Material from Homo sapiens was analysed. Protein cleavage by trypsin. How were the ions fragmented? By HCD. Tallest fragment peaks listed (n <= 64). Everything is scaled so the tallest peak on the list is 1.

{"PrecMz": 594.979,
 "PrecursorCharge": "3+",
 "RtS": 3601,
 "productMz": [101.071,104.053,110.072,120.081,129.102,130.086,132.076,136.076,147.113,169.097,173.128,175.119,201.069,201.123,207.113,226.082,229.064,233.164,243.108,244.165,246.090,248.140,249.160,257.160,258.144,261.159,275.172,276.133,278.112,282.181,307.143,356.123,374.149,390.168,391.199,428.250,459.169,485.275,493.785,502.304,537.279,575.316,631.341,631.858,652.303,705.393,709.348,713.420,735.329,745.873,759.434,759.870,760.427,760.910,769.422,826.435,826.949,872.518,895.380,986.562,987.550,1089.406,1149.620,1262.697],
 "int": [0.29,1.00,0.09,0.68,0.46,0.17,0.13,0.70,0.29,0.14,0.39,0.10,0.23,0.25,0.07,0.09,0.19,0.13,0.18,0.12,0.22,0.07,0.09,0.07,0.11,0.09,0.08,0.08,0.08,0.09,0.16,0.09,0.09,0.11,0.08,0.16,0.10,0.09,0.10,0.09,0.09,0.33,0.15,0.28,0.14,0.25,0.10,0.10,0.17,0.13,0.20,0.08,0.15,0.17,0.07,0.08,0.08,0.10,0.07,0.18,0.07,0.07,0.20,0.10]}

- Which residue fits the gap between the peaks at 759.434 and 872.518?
  Difference 113.084, in line with leucine or isoleucine (L/I) (residue mass 113.084).

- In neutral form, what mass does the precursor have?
  Applying (m/z − 1.00728) × 3 yields 1781.915 Da.

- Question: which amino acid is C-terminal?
  K, that is, lysine.

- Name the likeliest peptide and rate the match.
  MNQFLYNLKENLQK (99%)

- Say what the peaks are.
  101.071 -> imm Q, 104.053 -> imm M, 120.081 -> imm F, 129.102 -> y1-H2O, 130.086 -> y1-NH3, 136.076 -> imm Y, 147.113 -> y1, 229.064 -> b2-NH3, 233.164 -> internal FL-CO, 243.108 -> internal NQ, 246.090 -> b2, 248.140 -> internal QF-CO, 257.160 -> y2-H2O, 258.144 -> y2-NH3, 261.159 -> internal FL, 275.172 -> y2, 276.133 -> internal QF, 278.112 -> internal YN, 374.149 -> b3, 391.199 -> internal LYN, 428.250 -> y7-NH3^2, 485.275 -> y4-NH3, 493.785 -> y8^2, 575.316 -> y9^2, 631.341 -> y5, 631.858 -> y10^2, 705.393 -> y11^2, 745.873 -> b12-H2O^2, 759.434 -> y6, 760.910 -> y12-NH3^2, 769.422 -> y12^2, 826.435 -> y13^2, 872.518 -> y7, 986.562 -> y8, 1149.620 -> y9

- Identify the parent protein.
  BPI fold-containing family A member 3 (BPIFA3, Q9BQP9), residues 185 to 198.

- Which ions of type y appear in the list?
  y1, y2, y5, y6, y7, y8, y9, y10, y11, y12 and y13.